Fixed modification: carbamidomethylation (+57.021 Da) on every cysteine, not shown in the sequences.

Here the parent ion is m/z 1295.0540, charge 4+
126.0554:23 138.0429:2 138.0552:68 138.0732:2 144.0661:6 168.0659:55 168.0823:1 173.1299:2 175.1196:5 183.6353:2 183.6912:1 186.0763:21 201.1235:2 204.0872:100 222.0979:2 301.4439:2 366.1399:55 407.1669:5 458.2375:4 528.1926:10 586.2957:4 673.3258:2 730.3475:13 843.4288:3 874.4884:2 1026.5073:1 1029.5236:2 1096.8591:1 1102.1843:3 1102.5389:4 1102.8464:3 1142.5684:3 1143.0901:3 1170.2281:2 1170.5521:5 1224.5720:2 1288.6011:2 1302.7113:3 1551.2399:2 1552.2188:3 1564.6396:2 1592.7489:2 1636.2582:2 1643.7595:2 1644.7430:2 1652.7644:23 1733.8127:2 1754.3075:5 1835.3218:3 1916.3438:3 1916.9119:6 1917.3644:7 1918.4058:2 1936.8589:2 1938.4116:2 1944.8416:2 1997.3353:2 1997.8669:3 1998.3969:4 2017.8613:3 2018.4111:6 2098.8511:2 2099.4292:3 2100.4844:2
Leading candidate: SSFDTGSIVHHNINSSLEFWLGSGAPADR plus an N-glycan near 2076 Da; its composition is open
Estimated probability: 0.90
Labelled peaks: HexNAc fragment = 138.0552; HexNAc fragment = 144.0661; HexNAc-2H2O = 168.0659; int. SI-CO = 173.1299; y1 = 175.1196; HexNAc-H2O = 186.0763; int. SI = 201.1235; HexNAc = 204.0872; HexHexNAc = 366.1399; y4 = 458.2375; Hex2HexNAc = 528.1926; y6 = 586.2957; y7 = 673.3258; y8 = 730.3475; y9 = 843.4288; y10 = 1029.5236; Y1^3+ = 1102.1843; y12-NH3 = 1288.6011; Y0^2+ = 1551.2399; y15 = 1592.7489; Y1^2+ = 1652.7644; Y2^2+ = 1754.3075; Y3^2+ = 1835.3218; Y4^2+ = 1916.3438; y18-NH3 = 1916.9119

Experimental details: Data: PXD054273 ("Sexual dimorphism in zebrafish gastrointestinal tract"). organism=Danio rerio. GI tract homogenized in 1% SDS with sonication; proteins run ~2 cm into 12% SDS-PAGE, in-gel reduction, alkylation and trypsin digestion; peptides extracted with formic acid/acetonitrile; label-free LC-MS/MS on Q Exactive HF. Sample details: material: gastrointestinal tract. Proteolysis was carried out with trypsin. How were the spectra acquired? On Q Exactive HF, using HCD.